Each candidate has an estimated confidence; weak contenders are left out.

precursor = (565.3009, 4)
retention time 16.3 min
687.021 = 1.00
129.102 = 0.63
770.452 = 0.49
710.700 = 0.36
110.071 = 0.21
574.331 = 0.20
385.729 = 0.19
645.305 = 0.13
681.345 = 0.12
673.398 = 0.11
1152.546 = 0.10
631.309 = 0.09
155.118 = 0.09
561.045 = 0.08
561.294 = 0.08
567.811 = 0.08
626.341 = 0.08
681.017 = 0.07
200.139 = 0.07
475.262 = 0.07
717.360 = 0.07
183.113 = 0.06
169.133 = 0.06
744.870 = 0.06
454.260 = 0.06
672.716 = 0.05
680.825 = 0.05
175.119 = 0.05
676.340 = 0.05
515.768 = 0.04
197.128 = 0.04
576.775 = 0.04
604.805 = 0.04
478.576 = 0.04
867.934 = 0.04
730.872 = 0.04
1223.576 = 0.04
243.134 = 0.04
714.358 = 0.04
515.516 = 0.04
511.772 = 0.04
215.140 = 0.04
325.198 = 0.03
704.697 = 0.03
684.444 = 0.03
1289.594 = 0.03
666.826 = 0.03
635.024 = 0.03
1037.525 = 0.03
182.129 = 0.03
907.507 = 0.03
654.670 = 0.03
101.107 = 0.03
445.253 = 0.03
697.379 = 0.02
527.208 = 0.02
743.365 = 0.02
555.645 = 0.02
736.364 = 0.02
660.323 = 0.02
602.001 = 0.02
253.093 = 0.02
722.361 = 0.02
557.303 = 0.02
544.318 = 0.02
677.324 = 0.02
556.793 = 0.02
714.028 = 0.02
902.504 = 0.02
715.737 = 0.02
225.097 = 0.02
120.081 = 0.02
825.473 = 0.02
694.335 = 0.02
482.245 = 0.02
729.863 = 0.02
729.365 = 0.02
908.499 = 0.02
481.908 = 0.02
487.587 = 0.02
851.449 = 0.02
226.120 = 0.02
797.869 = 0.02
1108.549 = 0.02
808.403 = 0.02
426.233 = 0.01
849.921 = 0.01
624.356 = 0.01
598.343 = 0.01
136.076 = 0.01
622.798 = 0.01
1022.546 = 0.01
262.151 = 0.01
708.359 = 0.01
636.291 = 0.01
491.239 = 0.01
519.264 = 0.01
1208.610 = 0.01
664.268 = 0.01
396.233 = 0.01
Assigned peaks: [(175.12, "y1 +R"), (262.15, "y2 +S"), (475.26, "y4 +NV"), (574.33, "y5 +V"), (673.40, "y6 +V"), (770.45, "y7 +P"), (385.73, "y7++"), (907.51, "y8 +H"), (454.26, "y8++"), (1022.55, "y9 +D"), (511.77, "y9++"), (1208.61, "y11 +GE"), (604.81, "y11++"), (717.36, "y13++ +PQ"), (478.58, "y13+++"), (867.93, "y16++ +PGF"), (654.67, "y18+++ +AR"), (687.02, "y19+++ +P"), (515.52, "y19++++"), (710.70, "y20+++ +A"), (200.14, "b2 +KA"), (825.47, "b8"), (676.34, "b13++"), (744.87, "b14++ +H"), (557.30, "y5-NH3"), (445.25, "y8-H2O++"), (660.32, "y12-NH3++"), (708.36, "y13-H2O++"), (182.13, "b2-H2O"), (183.11, "b2-NH3"), (736.36, "b14-NH3++"), (101.11, "a1"), (561.05, "prec-NH3++++"), (169.13, "internal PV-CO"), (197.13, "internal PV"), (225.10, "internal DH-CO"), (226.12, "internal PQ"), (253.09, "internal DH"), (325.20, "internal PAR"), (396.23, "internal APAR"), (527.21, "internal PQGED"), (626.34, "internal PARPGF"), (664.27, "internal PQGEDH"), (110.07, "H immonium"), (120.08, "F immonium"), (515.77, "y19++++ iso1"), (561.29, "prec-NH3++++ iso1")]
ID: KAPARPGFPQGEDHPVVNVSR (prob. 99%)
PTMs: none
Molecular formula: C99H156N32O29
Precursor mass error: +1.3 ppm
Backbone bonds with an ion: 14 of 20
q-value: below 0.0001
Measured neutral mass: 2257.174 Da
Order taken from the database: A4-R5, P6-F8, P9-Q10, G11-E12, N18-V19

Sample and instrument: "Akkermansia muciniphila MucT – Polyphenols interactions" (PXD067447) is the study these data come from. Taxonomy: Akkermansia muciniphila ATCC BAA-835. Conditions of this sample: strain: MucT (ATCC BAA-835); material: cells; medium: basal medium; treatment: vehicle control; time: 21 h. Enzyme used for proteolysis: trypsin. Peptides were fragmented with HCD and the spectra were recorded on Orbitrap Exploris 480.